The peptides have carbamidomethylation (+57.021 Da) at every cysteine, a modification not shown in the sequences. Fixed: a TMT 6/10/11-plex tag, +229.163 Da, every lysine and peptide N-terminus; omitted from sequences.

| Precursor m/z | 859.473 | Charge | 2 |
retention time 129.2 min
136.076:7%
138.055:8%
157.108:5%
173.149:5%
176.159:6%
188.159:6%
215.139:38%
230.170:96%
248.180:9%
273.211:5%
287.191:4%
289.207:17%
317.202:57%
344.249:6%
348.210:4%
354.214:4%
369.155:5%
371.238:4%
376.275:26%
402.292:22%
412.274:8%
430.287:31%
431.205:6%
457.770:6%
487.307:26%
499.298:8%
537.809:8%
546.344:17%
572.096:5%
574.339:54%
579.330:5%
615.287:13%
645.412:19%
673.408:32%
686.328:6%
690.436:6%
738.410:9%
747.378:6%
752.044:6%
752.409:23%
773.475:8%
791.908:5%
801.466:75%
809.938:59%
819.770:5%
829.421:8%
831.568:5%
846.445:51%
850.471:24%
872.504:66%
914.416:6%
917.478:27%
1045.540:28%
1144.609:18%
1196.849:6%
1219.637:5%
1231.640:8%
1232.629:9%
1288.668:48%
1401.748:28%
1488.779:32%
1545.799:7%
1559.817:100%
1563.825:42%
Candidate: SLGSVQAPSYGARPV
Probability: 0.99
Intensity explained: 66%; Cleavages seen: 10 of 14; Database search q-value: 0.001; From protein: Keratin, type I cytoskeletal 18 (KRT18, P05783); Position in protein: 15-29; Protein's organism: Homo sapiens; Precursor neutral mass: 1716.931 Da; Order not fixed by the main ion series: P8-Y10, G11-A12, P14-V15
Interpreted peaks:
y2: 215.139
y3: 371.238
y5: 499.298
y8: 846.445
y9: 917.478
y10: 1045.540
y11: 1144.609
y12: 1231.640
y13: 1288.668
y14: 1401.748
b1: 317.202
b2: 430.287
b3: 487.307
b4: 574.339
b5: 673.408
b6: 801.466
b7: 872.504
b13^2: 752.409
y3-NH3: 354.214
y8-NH3: 829.421
b2-H2O: 412.274
a1: 289.207
a2: 402.292
a4: 546.344
a5: 645.412
a6: 773.475
precursor-H2O^2: 850.471
immonium Y: 136.076
intact tag: 230.170

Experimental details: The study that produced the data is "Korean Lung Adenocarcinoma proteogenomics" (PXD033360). The sample under study is from Homo sapiens. Protein digestion was performed with trypsin. For these measurements the instrument was Q Exactive and fragmentation was done by HCD.